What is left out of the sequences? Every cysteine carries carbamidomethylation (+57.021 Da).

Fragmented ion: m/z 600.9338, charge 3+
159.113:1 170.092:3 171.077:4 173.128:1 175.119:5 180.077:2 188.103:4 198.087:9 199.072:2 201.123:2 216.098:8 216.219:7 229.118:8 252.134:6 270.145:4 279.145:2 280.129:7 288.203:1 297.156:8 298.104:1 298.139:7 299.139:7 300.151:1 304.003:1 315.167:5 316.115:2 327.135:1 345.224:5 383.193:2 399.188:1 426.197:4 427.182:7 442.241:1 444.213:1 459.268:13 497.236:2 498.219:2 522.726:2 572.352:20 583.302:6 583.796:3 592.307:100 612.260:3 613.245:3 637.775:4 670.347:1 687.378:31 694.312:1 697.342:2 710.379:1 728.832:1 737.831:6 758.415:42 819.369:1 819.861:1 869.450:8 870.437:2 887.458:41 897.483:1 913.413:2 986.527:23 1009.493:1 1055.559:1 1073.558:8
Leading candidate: YYSLTEMTDHEQQR
Match confidence: fairly confident, 90%
Molecular formula: C76H113N21O28S | Explained intensity: 8% | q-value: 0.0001 | Observed mass: 1799.780 Da
Peaks accounted for: {"299.139": "a2", "737.831": "y12++", "175.119": "y1", "637.775": "y10++", "612.260": "b10-H2O++", "697.342": "y5", "913.413": "y7", "522.726": "y8++", "728.832": "y12-H2O++", "327.135": "b2", "819.369": "y13++", "694.312": "y11++"}

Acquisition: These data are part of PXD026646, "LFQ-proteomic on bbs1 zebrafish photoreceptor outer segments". The sample material stems from Danio rerio. Conditions of this sample: material: photoreceptor outer segments (retina); genotype: bbs1 knockout; time: adult, 5 months; extract: sucrose gradient enriched outer segments. For digestion, trypsin was used. The fragmentation method was HCD, and the measurements were made on Q Exactive HF.